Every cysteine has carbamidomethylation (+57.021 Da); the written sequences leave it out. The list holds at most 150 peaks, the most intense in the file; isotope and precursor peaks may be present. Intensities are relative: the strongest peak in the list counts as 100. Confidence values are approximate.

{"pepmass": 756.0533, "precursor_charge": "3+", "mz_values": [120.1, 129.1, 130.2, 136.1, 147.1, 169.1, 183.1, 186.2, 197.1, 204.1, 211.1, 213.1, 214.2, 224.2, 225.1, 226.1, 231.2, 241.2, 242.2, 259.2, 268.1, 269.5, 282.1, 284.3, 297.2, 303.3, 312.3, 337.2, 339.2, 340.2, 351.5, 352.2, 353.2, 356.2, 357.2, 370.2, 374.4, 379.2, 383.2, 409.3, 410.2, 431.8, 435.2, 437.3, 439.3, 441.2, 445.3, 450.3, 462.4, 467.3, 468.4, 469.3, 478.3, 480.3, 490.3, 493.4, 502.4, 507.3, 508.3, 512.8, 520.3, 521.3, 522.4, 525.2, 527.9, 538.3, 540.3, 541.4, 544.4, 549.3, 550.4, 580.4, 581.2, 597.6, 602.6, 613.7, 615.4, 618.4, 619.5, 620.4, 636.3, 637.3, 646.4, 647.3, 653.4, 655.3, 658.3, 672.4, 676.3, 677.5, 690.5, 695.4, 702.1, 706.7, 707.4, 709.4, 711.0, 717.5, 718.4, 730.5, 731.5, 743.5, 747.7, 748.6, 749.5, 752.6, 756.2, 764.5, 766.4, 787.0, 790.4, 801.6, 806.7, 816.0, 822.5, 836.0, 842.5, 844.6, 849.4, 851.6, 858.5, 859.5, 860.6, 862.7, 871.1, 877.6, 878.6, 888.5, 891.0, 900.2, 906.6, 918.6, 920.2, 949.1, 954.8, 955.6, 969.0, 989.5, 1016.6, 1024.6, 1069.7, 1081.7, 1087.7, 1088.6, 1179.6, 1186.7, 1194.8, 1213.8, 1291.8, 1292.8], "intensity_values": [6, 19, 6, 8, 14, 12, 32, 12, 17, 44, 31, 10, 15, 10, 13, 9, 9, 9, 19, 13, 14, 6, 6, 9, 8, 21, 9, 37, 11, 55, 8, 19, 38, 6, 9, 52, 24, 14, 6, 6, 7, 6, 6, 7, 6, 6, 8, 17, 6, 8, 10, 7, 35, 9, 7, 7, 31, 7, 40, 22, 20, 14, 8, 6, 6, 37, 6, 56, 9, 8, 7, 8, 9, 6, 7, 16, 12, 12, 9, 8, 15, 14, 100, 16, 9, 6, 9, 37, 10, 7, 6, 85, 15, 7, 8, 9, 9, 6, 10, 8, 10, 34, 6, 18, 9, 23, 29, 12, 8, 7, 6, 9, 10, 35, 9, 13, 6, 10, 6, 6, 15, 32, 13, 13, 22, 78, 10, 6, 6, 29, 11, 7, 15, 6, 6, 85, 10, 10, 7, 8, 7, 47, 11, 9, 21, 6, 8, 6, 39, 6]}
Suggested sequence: QLQPAPLEPLGS[Phospho]PDAGLGAAVGK (0.99)
Mods: phosphorylation on S12; Formula: C97H161N26O34P; Calculated monoisotopic mass: 2265.1406 Da; Error: -1.1 ppm; Backbone bonds with an ion: 18 of 22; Protein: Sorting nexin-4 (SNX4, O95219); Position in protein: 11-33; Precursor neutral mass: 2265.138 Da
Fragment matches: y1 = 147.1, y2-H2O = 186.2, y2 = 204.1, a2 = 214.2, b2-H2O = 224.2, b2 = 242.2, y3 = 303.3, b3-H2O = 352.2, y4-NH3 = 357.2, b3 = 370.2, y4 = 374.4, y5 = 445.3, b4-NH3 = 450.3, b4 = 467.3, y11++ = 478.3, y6 = 502.4, y12-H3PO4++ = 512.8, b5-H2O = 520.3, b5 = 538.3, y13-H3PO4++ = 541.4, y7 = 615.4, b6-NH3 = 618.4, y15-H3PO4++ or y14++ = 646.4, y8 = 672.4, y15++ = 695.4, y16-H3PO4++ = 711.0, b7-H2O = 730.5, b7-NH3 = 731.5, y9 = 743.5, b7 = 748.6, b7 13C = 749.5, y18-H3PO4++ or y17++ = 816.0, y19-H3PO4++ = 851.6, y10 = 858.5, b8-H2O = 859.5, b8-H2O 13C = 860.6, b18-H3PO4++ = 862.7, b8 = 877.6, b8 13C = 878.6, y20++ = 949.1, y11 = 955.6, y12-H3PO4 = 1024.6, b10 = 1087.7, b10 13C = 1088.6, y13 = 1179.6, y15-H3PO4 = 1291.8, y15-H3PO4 13C = 1292.8

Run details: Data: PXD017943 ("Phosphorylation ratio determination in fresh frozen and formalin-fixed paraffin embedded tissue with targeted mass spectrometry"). Species: Homo sapiens. Conditions of this sample: material: fresh frozen brain tissue; clinical group: glioblastoma multiforme. Instrument | Orbitrap Fusion Lumos. Fragment masses are of low resolution, good to about 0.5 m/z.